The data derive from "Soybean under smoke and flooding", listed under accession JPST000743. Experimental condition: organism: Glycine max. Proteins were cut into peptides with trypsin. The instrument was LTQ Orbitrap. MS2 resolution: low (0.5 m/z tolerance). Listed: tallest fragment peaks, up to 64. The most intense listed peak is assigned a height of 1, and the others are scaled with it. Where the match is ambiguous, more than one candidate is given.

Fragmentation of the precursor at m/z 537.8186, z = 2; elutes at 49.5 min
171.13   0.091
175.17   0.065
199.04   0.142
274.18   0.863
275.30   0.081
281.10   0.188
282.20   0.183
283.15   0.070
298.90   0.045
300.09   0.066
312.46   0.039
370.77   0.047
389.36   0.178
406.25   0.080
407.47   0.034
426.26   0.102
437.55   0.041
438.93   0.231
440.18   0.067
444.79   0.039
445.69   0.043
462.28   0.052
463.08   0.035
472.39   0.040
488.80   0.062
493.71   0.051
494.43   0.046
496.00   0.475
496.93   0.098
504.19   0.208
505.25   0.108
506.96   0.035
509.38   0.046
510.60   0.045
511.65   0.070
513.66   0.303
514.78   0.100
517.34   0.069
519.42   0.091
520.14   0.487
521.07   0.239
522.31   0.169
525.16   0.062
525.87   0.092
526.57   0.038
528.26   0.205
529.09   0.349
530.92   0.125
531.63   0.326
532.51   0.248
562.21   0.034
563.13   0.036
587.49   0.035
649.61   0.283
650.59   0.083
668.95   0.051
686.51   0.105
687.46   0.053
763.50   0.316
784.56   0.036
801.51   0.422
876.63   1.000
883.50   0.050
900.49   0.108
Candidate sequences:
* VVINLFDVR (35%)
* VVINIFDVR (30%)
* VVLNIFDVR (30%)
Neutral mass: 1073.623 Da
Identified fragments for the first candidate: 171.13 is a2, 175.17 is y1, 199.04 is b2, 274.18 is y2, 312.46 is b3, 389.36 is y3, 426.26 is b4, 438.93 is y7^2, 519.42 is y4-NH3, 529.09 is precursor-H2O^2, 649.61 is y5, 650.59 is y5 M+1, 686.51 is b6, 687.46 is b6 M+1, 763.50 is y6, 784.56 is b7-NH3, 801.51 is b7, 876.63 is y7, 883.50 is b8-NH3, 900.49 is b8